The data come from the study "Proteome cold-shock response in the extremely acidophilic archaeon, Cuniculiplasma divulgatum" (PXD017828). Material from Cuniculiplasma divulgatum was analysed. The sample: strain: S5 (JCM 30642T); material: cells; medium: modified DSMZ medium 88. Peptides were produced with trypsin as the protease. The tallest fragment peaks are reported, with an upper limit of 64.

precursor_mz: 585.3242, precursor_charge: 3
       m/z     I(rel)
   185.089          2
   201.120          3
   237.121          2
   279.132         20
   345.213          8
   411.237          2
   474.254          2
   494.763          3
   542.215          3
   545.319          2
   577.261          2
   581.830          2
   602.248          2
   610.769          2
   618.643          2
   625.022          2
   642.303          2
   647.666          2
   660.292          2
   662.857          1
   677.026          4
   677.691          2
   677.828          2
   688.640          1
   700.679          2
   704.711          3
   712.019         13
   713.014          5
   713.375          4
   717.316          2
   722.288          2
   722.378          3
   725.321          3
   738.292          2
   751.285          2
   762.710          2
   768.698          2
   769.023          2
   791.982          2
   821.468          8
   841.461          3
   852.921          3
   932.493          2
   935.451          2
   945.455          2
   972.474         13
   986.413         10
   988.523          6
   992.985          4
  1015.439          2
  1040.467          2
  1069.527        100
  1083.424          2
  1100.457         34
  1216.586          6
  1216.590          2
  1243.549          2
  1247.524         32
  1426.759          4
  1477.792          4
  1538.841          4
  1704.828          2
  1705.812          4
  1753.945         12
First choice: LYDSLEVLPGLHVNGK [about even]
Measured neutral mass: 1752.951 Da
Peak annotations: 411.237 (y8 2+), 581.830 (y11 2+), 821.468 (y8), 1477.792 (y14), 1753.945 (precursor)